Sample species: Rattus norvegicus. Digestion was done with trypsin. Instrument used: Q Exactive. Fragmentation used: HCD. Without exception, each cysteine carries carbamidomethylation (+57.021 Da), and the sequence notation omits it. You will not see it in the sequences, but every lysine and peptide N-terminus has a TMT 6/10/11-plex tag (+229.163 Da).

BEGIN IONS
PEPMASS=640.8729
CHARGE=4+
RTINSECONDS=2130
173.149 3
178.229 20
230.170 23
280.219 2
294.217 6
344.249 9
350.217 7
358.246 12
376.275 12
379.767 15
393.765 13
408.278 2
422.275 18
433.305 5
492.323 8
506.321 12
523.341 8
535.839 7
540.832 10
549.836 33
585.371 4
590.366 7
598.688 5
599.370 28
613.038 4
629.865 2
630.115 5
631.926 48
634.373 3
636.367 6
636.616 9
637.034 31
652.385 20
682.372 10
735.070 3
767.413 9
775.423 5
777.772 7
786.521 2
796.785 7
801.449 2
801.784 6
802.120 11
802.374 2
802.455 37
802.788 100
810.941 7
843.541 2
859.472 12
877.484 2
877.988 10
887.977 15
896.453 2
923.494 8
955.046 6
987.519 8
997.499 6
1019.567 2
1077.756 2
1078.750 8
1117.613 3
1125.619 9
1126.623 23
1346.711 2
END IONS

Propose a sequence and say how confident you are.
KQAGPASVPLRTEDEFK, very high

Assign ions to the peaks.
whole tag 230.170; b(1) 2+ 294.217; b(2) 2+ 358.246; y(1) 376.275; b(3) 2+ 393.765; b(4) 2+ 422.275; b(6) 2+ 506.321; y(2) 523.341; b(7)-H2O 2+ 540.832; b(7) 2+ 549.836; b(8)-H2O 2+ 590.366; b(13) 3+ 598.688; b(8) 2+ 599.370; y(3)-H2O 634.373; precursor-H2O 4+ 636.367; precursor-NH3 4+ 636.616; b(14) 3+ 637.034; y(3) 652.385; y(9) 2+ 682.372; y(4) 767.413; y(11) 2+ 775.423; b(3) 786.521; y(12) 2+ 810.941; b(4) 843.541; y(13) 2+ 859.472; y(14) 2+ 887.977; y(5) 896.453; y(15) 2+ 923.494; b(14) 2+ 955.046; y(16) 2+ 987.519; y(6) 997.499; b(15) 2+ 1019.567; y(9)-NH3 1346.711